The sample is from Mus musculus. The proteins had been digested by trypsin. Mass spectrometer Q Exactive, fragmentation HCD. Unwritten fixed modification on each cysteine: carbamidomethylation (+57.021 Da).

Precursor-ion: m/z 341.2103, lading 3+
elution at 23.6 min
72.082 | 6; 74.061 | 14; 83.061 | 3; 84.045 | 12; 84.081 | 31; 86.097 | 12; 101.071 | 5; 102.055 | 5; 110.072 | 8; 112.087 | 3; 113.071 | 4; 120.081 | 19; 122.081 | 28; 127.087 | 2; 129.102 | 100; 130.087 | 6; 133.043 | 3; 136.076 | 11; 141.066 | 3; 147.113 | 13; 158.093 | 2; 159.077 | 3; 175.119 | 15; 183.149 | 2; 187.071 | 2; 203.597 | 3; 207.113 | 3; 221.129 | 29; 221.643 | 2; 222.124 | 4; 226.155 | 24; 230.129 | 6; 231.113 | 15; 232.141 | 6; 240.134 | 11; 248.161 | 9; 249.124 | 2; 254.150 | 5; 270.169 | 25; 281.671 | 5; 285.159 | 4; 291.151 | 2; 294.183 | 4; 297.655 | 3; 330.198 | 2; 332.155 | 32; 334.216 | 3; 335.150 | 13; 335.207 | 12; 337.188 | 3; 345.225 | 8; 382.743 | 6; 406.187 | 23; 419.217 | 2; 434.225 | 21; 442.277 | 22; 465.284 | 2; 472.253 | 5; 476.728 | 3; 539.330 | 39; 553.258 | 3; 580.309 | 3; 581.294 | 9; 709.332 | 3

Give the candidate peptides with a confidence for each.
EKPKPPLGR
Match probability: 99%
Runners-up: none found

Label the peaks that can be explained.
Imm-E-H2O at 84.045, Imm-K-NH3 at 84.081, Imm-L/I at 86.097, a1 at 102.055, Imm-R-NH3 at 112.087, y1-NH3 at 158.093, y1 at 175.119, y4^2 at 221.643, y2 at 232.141, b2-H2O at 240.134, y5^2 at 270.169, b5-H2O^2 at 281.671, b6-H2O^2 at 330.198, y6^2 at 334.216, parent-H2O^3 at 335.207, b3-H2O at 337.188, y3 at 345.225, y7^2 at 382.743, y4 at 442.277, b4-H2O at 465.284, y5 at 539.330

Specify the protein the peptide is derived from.
LOC72520 protein (LOC72520, Q811J2), residues 169 to 177.

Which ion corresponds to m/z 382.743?
The peak at m/z 382.743 belongs to y7^2, i.e. the last 7 residues (PKPPLGR), charge 2+.

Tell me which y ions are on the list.
y1, y2, y3, y4, y5, y6 and y7.